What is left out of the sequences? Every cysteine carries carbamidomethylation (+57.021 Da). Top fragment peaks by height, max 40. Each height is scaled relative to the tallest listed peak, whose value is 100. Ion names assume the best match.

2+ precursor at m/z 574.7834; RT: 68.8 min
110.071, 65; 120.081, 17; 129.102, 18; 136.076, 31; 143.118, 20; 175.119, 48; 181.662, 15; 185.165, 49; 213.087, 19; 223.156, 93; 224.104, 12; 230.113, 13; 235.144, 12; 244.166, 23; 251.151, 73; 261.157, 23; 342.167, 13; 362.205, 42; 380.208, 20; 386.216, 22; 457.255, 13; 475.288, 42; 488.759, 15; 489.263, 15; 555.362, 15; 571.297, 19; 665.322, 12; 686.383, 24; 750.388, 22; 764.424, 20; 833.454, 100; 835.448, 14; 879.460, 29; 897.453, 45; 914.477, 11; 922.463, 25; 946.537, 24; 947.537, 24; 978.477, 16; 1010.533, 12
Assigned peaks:
mz,ion
475.29,y5+
362.21,y4+
879.46,y8+
261.16,y3+
129.10,y1-H2O+
489.26,y9++ 13C
488.76,y9++
Sequence: DGPDW[Trp->Kynurenin]VITGGK
Chance of being right: 90%
Competing matches: none in contention
Molecular formula: C50H77N13O18 | Share of listed intensity explained: 16% | Organism: Mycobacterium tuberculosis | Neutral mass: 1147.552 Da | Stretches of unproven order: D1-G2, D4-V6, G9-K11

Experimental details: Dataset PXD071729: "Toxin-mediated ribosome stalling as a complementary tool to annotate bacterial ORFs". Sample organism: Mycobacterium tuberculosis H37Rv. Protein cleavage by trypsin. The data come from Orbitrap Eclipse.